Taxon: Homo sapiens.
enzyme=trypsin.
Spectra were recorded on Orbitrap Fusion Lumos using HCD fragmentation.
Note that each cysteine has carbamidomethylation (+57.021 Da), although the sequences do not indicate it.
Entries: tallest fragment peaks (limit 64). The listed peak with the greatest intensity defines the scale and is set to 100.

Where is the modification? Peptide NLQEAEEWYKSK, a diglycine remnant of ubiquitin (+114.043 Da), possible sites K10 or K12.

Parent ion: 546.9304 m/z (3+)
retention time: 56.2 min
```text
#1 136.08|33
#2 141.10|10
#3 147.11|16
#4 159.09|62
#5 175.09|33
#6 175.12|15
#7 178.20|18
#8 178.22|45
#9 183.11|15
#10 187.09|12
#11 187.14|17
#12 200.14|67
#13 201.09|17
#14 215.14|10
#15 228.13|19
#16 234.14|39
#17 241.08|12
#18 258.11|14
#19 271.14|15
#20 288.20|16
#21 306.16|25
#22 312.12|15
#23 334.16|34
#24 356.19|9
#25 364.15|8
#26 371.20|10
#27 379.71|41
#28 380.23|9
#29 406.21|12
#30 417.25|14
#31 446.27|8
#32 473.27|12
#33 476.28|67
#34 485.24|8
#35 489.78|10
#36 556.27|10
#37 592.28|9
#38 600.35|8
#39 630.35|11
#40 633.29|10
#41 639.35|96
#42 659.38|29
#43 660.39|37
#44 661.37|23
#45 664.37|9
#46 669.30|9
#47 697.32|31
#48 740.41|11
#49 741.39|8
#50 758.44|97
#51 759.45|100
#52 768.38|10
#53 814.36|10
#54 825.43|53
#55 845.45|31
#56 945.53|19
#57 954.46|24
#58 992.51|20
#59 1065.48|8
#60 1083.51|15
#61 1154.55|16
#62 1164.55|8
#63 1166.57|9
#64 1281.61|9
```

The location is K10: NLQEAEEWYK(gg)SK. It is K10, and not K12, that fits y1 at 147.11 and y2 at 234.14.

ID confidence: high
Annotation:
imm Y 136.08
y1 147.11
imm W 159.09
a2 200.14
b2 228.13
y2 234.14
b3 356.19
y3 476.28
b4 485.24
b5 556.27
WYK(gg) internal 592.28
y9-H2O++ 633.29
y4 639.35
y10-H2O++ 697.32
b7 814.36
y5 825.43
y6 954.46
y7 1083.51
y8 1154.55